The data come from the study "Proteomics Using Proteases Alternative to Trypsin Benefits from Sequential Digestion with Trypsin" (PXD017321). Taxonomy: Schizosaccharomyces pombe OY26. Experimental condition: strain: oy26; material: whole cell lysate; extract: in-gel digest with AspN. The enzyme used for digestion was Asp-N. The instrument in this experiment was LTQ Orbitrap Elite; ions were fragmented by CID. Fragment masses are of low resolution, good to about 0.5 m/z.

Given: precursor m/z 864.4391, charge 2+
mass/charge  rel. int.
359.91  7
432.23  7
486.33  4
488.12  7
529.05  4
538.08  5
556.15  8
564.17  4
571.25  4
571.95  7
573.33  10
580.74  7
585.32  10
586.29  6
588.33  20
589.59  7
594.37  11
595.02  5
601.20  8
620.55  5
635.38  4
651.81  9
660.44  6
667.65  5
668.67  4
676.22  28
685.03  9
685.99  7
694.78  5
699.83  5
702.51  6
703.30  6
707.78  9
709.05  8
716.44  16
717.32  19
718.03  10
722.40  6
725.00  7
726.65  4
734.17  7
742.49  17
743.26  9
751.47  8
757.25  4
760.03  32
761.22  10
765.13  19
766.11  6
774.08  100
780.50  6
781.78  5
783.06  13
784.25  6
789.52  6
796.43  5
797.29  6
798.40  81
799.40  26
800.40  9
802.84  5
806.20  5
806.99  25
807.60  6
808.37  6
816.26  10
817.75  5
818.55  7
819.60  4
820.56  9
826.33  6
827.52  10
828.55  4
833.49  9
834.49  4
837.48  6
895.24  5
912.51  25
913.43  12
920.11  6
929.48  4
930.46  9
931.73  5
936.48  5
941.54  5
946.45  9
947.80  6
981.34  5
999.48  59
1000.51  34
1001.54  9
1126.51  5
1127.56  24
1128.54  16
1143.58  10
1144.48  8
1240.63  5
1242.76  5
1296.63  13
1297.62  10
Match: DEDQLKSNPIRHLY, confident
Molecular formula: C75H118N22O25; Theoretical neutral mass: 1726.8638 Da; Bond coverage: 12 of 13; From protein: Probable arginine--tRNA ligase, cytoplasmic (mrs1, O74781); Measured neutral mass: 1726.864 Da; Residues the ladder does not order: P9-I10
Peak assignments: 432.23 -> y3+, 588.33 -> y4+, 798.40 -> y6+, 912.51 -> y7+, 999.48 -> y8+, 1127.56 -> y9+, 1240.63 -> y10+, 685.03 -> y11++, 742.49 -> y12++, 806.99 -> y13++, 488.12 -> b4+, 601.20 -> b5+, 816.26 -> b7+, 930.46 -> b8+, 1296.63 -> b11+, 717.32 -> b12++, 774.08 -> b13++, 571.25 -> y4-NH3+, 799.40 -> y6+ iso1, 913.43 -> y7+ iso1, 1000.51 -> y8+ iso1, 1128.54 -> y9+ iso1, 1297.62 -> b11+ iso1